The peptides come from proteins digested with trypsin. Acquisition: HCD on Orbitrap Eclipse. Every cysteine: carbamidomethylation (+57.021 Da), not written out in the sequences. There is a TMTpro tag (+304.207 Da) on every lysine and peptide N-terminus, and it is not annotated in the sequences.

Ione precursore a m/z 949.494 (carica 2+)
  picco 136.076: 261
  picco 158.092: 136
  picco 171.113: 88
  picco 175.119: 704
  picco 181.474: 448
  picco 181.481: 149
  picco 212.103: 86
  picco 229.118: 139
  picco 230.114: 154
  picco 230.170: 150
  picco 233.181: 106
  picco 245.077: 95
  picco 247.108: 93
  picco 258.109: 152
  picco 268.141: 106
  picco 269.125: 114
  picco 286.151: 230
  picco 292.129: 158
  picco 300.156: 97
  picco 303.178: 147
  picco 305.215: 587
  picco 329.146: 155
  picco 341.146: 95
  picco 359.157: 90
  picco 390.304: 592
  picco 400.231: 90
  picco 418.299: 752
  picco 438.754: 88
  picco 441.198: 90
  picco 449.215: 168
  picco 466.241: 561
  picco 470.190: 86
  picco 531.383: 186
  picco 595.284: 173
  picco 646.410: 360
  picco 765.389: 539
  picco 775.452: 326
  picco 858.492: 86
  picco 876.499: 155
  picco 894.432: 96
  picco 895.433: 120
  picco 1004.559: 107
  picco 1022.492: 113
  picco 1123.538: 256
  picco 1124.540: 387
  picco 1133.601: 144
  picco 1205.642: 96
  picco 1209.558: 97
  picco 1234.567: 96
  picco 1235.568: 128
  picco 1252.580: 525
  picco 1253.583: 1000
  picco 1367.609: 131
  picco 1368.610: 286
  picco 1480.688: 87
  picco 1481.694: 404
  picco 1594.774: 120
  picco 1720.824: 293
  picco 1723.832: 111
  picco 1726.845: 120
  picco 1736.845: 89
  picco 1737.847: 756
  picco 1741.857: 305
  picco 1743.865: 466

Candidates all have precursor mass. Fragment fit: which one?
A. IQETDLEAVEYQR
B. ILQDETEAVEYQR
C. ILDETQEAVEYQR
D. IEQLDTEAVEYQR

C, peptide ILDETQEAVEYQR. Matched b and y ions stand at 10 for A, 13 for B, 18 for C and 10 for D.

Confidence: 0.99
Fragment ions:
y1 175.12
y2 303.18
y3 466.24
y4 595.28
y6 765.39
y7 894.43
y8 1022.49
y9 1123.54
y10 1252.58
y11 1367.61
y12 1480.69
b1 418.30
b2 531.38
b3 646.41
b4 775.45
b5 876.50
b6 1004.56
b7 1133.60
y1-NH3 158.09
y2-NH3 286.15
y3-NH3 449.22
y10-H2O 1234.57
b5-H2O 858.49
a1 390.30
int AV 171.11
int TQ-H2O 212.10
int LD 229.12
int TQ 230.11
int DE 245.08
int QE 258.11
int YQ 292.13
int EAV 300.16
int QEA 329.15
int ETQ-H2O 341.15
int ETQ 359.16
Y immonium 136.08
tag ion 305.22
y10-H2O M+1 1235.57